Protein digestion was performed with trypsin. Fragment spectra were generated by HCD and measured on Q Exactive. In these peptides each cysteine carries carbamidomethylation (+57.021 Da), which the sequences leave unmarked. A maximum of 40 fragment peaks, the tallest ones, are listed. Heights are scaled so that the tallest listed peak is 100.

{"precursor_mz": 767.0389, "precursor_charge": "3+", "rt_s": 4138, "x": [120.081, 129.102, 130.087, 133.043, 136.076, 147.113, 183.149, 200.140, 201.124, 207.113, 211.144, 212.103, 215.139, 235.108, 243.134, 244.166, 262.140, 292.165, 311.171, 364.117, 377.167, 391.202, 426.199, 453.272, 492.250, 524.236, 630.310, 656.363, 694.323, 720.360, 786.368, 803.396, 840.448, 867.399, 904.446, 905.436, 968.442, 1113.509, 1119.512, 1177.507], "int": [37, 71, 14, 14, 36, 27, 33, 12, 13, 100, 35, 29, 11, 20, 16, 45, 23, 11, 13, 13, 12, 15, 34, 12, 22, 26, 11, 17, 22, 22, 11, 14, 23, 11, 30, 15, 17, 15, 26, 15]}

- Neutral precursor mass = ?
  2298.095 Da, obtained as 3 × (m/z − 1.00728).

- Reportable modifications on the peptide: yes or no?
  Yes, the peptide bears oxidation on M13 and oxidation on M17.

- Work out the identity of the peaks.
  147.113 y(1)+ | 244.166 y(2)+ | 391.202 y(3)+ | 492.250 y(4)+ | 720.360 y(6)+ | 867.399 y(7)+ | 968.442 y(8)+ | 803.396 y(14)++ | 292.165 b(2)+ | 694.323 b(5)+ | 1119.512 b(9)+ | 904.446 b(15)++ | 129.102 y(1)-H2O+ | 130.087 y(1)-NH3+ | 656.363 y(6)-CH4SO+ | 311.171 int. PNV | 364.117 int. TM[Oxidation]D | 426.199 int. PNVD | 133.043 imm. C(cam) | 136.076 imm. Y

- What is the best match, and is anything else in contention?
    YKELCPNVDLVTM[Oxidation]DITM[Oxidation]PK [secure, 99%]